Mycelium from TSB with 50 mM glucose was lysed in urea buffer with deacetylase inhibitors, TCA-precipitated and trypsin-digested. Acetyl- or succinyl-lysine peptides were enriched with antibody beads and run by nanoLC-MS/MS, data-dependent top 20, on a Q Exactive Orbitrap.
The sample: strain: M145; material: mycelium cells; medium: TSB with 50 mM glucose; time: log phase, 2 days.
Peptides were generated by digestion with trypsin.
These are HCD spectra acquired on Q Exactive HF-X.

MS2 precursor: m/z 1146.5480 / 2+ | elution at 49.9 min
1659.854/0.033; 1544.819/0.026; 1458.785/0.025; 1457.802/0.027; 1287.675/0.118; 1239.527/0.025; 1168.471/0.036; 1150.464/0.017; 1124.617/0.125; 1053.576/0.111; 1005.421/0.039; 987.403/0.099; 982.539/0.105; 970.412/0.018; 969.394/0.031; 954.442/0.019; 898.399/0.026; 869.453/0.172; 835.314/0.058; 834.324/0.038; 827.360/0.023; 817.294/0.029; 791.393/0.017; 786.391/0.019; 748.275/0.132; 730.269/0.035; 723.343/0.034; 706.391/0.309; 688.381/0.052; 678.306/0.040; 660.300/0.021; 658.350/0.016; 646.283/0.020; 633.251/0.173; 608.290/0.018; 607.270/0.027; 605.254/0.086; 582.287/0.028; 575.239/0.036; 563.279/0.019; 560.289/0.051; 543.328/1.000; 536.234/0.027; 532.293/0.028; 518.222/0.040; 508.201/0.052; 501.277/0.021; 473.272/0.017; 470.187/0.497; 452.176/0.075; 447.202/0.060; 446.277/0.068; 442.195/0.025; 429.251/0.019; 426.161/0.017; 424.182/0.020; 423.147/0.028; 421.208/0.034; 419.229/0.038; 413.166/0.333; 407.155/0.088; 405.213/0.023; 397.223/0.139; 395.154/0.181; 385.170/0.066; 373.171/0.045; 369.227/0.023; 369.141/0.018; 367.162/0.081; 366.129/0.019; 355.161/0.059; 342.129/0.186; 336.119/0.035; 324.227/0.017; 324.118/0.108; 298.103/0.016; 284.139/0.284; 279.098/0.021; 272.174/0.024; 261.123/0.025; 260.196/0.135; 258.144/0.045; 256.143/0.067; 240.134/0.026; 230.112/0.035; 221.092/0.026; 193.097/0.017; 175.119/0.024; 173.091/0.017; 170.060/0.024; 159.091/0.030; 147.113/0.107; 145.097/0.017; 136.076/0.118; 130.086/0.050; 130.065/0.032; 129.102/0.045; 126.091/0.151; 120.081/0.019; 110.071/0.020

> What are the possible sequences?
- (pyro)-QETAGYDSK(ac)YAALYYPWIK | 99%

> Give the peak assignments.
147.11 -> y1; 260.20 -> y2; 446.28 -> y3; 543.33 -> y4; 706.39 -> y5; 869.45 -> y6; 982.54 -> y7; 1053.58 -> y8; 1124.62 -> y9; 1287.68 -> y10; 1544.82 -> y12; 1659.85 -> y13; 342.13 -> b3; 413.17 -> b4; 470.19 -> b5; 633.25 -> b6; 748.28 -> b7; 835.31 -> b8; 1005.42 -> b9; 1168.47 -> b10; 1239.53 -> b11; 129.10 -> y1-H2O; 130.09 -> y1-NH3; 429.25 -> y3-NH3; 324.12 -> b3-H2O; 395.15 -> b4-H2O; 452.18 -> b5-H2O; 730.27 -> b7-H2O; 817.29 -> b8-H2O; 987.40 -> b9-H2O; 1150.46 -> b10-H2O; 385.17 -> a4; 442.20 -> a5; 605.25 -> a6; 145.10 -> int(TA-CO); 173.09 -> int(TA); 193.10 -> int(GY-CO); 221.09 -> int(GY); 230.11 -> int(TAG); 240.13 -> int(SK(ac)-H2O); 256.14 -> int(PW-CO); 258.14 -> int(SK(ac)); 261.12 -> int(YP); 279.10 -> int(YD); 284.14 -> int(PW); 336.12 -> int(GYD); 355.16 -> int(DSK(ac)-H2O); 366.13 -> int(YDS); 373.17 -> int(DSK(ac)); 397.22 -> int(PWI); 405.21 -> int(K(ac)YA); 407.16 -> int(AGYD); 419.23 -> int(YAAL); 421.21 -> int(SK(ac)Y); 447.20 -> int(YPW); 536.23 -> int(YDSK(ac)); 560.29 -> int(YPWI); 126.09 -> imm K(ac)-NH3; 136.08 -> imm Y; 159.09 -> imm W

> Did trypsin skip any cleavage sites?
There are none.

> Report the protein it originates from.
Phage tail sheath family protein (SCO4253, Q9L0N8), residues 316 to 334.